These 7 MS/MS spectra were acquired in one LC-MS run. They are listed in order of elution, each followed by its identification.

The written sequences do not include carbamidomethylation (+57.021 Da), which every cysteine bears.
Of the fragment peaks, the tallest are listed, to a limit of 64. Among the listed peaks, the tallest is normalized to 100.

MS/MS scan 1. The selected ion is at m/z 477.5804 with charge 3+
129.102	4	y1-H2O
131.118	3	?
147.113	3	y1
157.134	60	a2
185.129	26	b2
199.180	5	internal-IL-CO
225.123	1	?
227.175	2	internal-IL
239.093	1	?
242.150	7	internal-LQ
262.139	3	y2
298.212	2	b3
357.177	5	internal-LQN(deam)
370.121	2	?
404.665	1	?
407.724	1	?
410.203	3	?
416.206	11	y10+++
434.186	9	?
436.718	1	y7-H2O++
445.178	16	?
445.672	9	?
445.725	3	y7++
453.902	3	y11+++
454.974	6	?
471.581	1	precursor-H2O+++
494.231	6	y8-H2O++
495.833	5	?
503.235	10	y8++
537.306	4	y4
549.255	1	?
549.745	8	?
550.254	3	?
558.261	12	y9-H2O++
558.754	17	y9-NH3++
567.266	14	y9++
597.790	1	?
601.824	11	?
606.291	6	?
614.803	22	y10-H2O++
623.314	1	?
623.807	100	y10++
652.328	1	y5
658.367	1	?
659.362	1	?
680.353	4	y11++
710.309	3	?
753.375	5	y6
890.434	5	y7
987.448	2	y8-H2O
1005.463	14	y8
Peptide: AILQN(deam)HTDFKDK - 99%
Molecular formula: C63H99N17O21; Theoretical neutral mass: 1429.7201 Da; Species: Homo sapiens; Order not fixed by the main ion series: F9-K10

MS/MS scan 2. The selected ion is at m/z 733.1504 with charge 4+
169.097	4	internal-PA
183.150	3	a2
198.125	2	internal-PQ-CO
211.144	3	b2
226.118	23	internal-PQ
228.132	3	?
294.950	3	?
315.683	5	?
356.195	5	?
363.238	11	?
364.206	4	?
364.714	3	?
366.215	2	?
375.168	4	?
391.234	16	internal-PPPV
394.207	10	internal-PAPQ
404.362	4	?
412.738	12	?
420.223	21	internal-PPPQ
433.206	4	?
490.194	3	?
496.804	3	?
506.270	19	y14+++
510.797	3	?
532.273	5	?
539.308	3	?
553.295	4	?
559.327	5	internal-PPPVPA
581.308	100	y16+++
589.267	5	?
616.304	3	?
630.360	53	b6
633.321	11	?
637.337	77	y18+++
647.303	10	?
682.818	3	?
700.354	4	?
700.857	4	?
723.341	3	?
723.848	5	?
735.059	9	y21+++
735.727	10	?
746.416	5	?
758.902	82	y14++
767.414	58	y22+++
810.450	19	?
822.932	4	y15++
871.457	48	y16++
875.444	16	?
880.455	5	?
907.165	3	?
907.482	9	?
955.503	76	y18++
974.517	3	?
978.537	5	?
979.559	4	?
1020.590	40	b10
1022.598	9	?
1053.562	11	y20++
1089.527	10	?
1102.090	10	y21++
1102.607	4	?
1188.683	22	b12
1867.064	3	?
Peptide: PLPPPQPPPVPAPQPQQSPAPRPQSPAR - 90%
Molecular formula: C133H209N39O36; Theoretical neutral mass: 2928.5722 Da; Species: Homo sapiens; Order not fixed by the main ion series: P1-L2, P3-Q6, P9-V10, P11-A12, P15-R28

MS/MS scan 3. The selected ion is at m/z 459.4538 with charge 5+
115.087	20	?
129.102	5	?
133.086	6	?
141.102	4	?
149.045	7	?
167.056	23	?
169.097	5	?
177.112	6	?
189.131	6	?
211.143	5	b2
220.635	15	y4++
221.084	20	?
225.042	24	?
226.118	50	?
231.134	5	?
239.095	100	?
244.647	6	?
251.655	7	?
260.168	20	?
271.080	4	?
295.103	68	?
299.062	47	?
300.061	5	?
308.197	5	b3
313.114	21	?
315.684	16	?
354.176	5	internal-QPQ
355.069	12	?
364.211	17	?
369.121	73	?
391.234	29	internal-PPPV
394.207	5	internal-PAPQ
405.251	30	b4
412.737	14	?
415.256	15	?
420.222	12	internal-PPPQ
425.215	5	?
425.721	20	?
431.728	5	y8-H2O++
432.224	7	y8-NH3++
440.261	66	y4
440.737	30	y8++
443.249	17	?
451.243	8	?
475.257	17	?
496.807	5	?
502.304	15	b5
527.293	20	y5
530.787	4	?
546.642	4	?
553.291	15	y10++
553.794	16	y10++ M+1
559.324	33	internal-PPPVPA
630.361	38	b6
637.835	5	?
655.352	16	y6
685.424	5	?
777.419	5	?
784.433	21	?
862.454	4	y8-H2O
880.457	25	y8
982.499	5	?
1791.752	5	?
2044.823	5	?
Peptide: PLPPPQPPPVPAPQPQQSPAPR - 90%
Molecular formula: C106H165N29O28; Theoretical neutral mass: 2292.2379 Da; Species: Homo sapiens; Order not fixed by the main ion series: P1-L2, P7-A12, P13-Q14, P15-Q16, P19-R22

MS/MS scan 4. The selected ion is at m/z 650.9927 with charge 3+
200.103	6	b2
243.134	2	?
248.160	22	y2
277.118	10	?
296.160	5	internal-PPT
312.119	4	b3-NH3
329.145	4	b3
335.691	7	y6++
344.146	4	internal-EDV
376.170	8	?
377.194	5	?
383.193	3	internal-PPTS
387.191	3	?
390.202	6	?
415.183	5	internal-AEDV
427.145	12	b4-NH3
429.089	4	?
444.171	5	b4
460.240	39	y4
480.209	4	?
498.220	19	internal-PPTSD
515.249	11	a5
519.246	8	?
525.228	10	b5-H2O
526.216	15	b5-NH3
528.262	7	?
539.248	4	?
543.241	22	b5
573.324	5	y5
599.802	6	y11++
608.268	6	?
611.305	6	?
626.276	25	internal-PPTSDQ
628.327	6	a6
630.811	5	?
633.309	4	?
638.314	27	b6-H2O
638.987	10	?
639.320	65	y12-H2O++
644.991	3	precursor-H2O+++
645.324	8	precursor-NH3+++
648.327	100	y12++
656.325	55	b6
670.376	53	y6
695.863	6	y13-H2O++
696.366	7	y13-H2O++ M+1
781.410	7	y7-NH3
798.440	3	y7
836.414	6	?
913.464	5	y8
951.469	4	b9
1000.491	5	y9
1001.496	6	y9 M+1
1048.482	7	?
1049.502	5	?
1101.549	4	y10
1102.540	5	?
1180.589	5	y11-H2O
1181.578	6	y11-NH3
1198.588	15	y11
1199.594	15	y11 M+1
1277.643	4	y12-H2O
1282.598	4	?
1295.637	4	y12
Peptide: QAEDVLPPTSDQPLPDTK - 99%
Molecular formula: C84H135N21O32; Theoretical neutral mass: 1949.9582 Da; Species: Homo sapiens; Order not fixed by the main ion series: Q1-A2, P15-D16, T17-K18

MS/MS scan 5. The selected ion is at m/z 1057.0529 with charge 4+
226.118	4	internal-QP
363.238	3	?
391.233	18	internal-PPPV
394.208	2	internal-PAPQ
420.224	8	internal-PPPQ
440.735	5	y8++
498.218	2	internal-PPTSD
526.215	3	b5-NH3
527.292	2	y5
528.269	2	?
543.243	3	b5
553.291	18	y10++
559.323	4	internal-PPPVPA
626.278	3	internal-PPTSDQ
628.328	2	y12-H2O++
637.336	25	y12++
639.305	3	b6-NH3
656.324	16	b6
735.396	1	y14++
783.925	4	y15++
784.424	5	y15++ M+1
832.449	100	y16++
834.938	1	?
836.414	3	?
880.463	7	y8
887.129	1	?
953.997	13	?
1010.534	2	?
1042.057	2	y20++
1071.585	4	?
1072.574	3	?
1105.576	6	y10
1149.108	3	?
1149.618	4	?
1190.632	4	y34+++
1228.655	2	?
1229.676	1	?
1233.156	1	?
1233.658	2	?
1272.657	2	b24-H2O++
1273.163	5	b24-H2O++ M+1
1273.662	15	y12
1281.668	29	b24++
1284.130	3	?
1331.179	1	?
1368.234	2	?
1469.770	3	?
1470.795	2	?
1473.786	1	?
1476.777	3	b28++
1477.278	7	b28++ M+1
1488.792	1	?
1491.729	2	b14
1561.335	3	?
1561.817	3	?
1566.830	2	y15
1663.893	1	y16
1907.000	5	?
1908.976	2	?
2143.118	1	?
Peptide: QAEDVLPPTSDQPLPDTKPLPPPQPPPVPAPQPQQSPAPR - 90%
Molecular formula: C190H298N50O59; Theoretical neutral mass: 4224.1855 Da; Species: Homo sapiens; Order not fixed by the main ion series: Q1-V5, P7-L14, P15-L20, P21-Q24, P27-V28, P29-A30, P31-Q32, P33-Q35, S36-R40

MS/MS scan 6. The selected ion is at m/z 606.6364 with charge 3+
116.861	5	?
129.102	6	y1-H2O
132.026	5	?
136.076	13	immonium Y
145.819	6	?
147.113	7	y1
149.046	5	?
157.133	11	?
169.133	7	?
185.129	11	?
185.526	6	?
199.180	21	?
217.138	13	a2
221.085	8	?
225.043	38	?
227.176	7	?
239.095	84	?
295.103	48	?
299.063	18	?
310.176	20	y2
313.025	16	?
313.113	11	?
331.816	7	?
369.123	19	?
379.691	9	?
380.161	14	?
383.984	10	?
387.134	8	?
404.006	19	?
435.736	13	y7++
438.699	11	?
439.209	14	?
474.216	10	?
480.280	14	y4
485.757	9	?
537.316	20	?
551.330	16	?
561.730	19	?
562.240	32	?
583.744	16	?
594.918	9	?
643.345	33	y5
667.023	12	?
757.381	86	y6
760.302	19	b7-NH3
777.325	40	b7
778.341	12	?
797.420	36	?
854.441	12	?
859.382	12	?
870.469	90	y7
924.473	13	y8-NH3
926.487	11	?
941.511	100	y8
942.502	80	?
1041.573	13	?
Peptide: LMNDMTAVALNYGIYK via the M+1 peak - 90%
Molecular formula: C81H129N19O24S2; Theoretical neutral mass: 1815.8899 Da; Species: Homo sapiens; Order not fixed by the main ion series: L1-A7, G13-I14

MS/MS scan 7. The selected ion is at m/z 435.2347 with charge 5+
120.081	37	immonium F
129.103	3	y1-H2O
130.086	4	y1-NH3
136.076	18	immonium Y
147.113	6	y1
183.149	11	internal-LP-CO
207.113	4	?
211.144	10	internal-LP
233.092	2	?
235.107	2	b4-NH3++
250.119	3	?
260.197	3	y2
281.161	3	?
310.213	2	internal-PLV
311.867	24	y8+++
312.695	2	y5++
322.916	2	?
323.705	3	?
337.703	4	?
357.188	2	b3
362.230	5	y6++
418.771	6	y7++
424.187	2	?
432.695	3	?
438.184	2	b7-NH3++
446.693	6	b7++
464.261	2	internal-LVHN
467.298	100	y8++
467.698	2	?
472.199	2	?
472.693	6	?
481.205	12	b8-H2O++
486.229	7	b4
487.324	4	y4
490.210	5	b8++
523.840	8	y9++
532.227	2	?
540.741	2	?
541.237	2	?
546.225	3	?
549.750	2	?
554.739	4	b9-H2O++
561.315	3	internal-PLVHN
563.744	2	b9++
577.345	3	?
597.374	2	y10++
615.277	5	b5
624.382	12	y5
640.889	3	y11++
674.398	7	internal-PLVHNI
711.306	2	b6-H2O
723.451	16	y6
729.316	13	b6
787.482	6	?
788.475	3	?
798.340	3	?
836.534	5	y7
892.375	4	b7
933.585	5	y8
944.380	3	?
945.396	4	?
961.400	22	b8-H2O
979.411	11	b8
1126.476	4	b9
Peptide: AREEENYSFLPLVHNIIK - 99%
Molecular formula: C99H154N26O29; Theoretical neutral mass: 2171.1375 Da; Species: Homo sapiens; Order not fixed by the main ion series: A1-E3, N15-I16

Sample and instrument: The sample is from Homo sapiens. The peptides result from digestion with trypsin. For these spectra the fragmentation method was HCD.